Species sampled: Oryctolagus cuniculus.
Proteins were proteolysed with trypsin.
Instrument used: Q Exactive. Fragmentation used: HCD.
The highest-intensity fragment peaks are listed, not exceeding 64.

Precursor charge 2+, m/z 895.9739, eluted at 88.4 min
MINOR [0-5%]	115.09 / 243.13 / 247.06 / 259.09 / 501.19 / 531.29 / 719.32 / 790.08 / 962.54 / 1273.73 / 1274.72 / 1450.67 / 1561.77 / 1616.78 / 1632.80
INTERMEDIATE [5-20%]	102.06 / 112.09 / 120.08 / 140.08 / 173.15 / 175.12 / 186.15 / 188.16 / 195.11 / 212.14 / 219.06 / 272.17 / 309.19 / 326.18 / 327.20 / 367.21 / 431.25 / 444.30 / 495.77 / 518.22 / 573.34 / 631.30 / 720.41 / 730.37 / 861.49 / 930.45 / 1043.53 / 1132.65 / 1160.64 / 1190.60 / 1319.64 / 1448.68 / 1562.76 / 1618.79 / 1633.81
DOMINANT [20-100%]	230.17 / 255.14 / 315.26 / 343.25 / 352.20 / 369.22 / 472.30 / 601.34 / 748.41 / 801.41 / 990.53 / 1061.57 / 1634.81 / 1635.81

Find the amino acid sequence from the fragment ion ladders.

Charge 2+ and m/z 895.9739 put the neutral mass of the precursor at 1789.933 Da.

y ladder from the C-terminus, baseline water + proton = 19.018:
y1 175.12: +156.10 = R
y2 272.17: +97.05 = P
y3 369.22: +97.05 = P
y4 518.22: +149.00 = C(+45.99)
y5 631.30: +113.08 = L/I
y6 730.37: +99.07 = V
y7 801.41: +71.04 = A
y8 930.45: +129.04 = E
y9 1043.53: +113.08 = L/I
y10 1190.60: +147.07 = F
y11 1319.64: +129.04 = E
y12 1448.68: +129.04 = E
Delta mass, final y ion to intact peptide (MH+): 342.26 = L/I with the terminal +229.16

Starting from a proton (1.007), the b series reads from the N-terminus:
b1 343.25: +342.24 = L/I with the terminal +229.16
b2 472.30: +129.05 = E
b3 601.34: +129.04 = E
b4 748.41: +147.07 = F
b5 861.49: +113.08 = L/I
b6 990.53: +129.04 = E
b7 1061.57: +71.04 = A
b8 1160.64: +99.07 = V
b9 1273.73: +113.09 = L/I

This spectrum was matched to [+229.1629]-IEEFLEAVLC[+45.9877]PPR, which has a computed mass of 1789.931 Da. These steps cannot tell L from I.

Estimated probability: 0.99
Marked peaks: 102.06 [imm(E)]; 112.09 [imm(R-NH3)]; 120.08 [imm(F)]; 175.12 [y1]; 195.11 [internal PP]; 219.06 [internal C[+45.9877]P-CO]; 230.17 [intact tag]; 243.13 [internal LE]; 247.06 [internal C[+45.9877]P]; 255.14 [y2-NH3]; 259.09 [internal EE]; 272.17 [y2]; 315.26 [a1]; 343.25 [b1]; 352.20 [y3-NH3]; 369.22 [y3]; 444.30 [a2]; 472.30 [b2]; 501.19 [y4-NH3]; 518.22 [y4]; 573.34 [a3]; 601.34 [b3]; 631.30 [y5]; 720.41 [a4]; 730.37 [y6]; 748.41 [b4]; 801.41 [y7]; 861.49 [b5]; 930.45 [y8]; 962.54 [a6]; 990.53 [b6]; 1043.53 [y9]; 1061.57 [b7]; 1160.64 [b8]; 1190.60 [y10]; 1273.73 [b9]; 1274.72 [b9 isotope]; 1319.64 [y11]; 1448.68 [y12]